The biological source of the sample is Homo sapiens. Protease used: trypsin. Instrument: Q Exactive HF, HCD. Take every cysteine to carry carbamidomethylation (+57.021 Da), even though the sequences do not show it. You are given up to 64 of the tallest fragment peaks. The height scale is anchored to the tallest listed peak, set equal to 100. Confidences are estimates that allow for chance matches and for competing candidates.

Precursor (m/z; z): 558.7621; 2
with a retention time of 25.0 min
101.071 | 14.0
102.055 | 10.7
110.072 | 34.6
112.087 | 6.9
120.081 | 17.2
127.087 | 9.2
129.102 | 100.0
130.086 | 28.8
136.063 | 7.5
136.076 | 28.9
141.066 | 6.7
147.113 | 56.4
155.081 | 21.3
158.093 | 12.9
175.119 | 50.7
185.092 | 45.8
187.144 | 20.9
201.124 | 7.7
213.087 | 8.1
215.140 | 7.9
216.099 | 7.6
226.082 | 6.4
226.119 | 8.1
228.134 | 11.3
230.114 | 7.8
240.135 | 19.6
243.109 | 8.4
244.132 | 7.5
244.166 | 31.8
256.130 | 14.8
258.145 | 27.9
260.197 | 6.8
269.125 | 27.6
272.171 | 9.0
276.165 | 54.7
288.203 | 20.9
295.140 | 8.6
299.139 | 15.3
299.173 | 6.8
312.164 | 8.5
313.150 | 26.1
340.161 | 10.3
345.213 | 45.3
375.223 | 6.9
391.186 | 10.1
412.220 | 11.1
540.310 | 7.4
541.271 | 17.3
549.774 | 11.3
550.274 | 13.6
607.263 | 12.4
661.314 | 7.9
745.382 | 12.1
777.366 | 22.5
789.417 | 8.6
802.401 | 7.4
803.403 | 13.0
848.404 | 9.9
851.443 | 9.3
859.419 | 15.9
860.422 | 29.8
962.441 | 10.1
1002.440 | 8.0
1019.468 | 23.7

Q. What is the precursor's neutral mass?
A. Subtract 1.00728 from the m/z and multiply the result by 2: 1115.510 Da.

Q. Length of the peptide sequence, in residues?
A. The peptide is 11 residues long.

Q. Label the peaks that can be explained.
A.
  147.113 y1 +K
  391.186 y3 +DE
  607.263 y5 +TD
  777.366 y7 +GL
  848.404 y8 +A
  962.441 y9 +N
  1019.468 y10 +G
  155.081 b2 +PG
  269.125 b3 +N
  340.161 b4 +A
  129.102 y1-H2O
  130.086 y1-NH3
  258.145 y2-H2O
  1002.440 y10-NH3
  127.087 a2
  243.109 internal GNA
  102.055 imm. E

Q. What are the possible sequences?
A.
- PGNAGLTDDEK	secure

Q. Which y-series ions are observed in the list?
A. y1, y3, y5, y7, y8, y9 and y10.

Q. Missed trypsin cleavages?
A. No missed sites.

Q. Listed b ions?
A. b2, b3 and b4.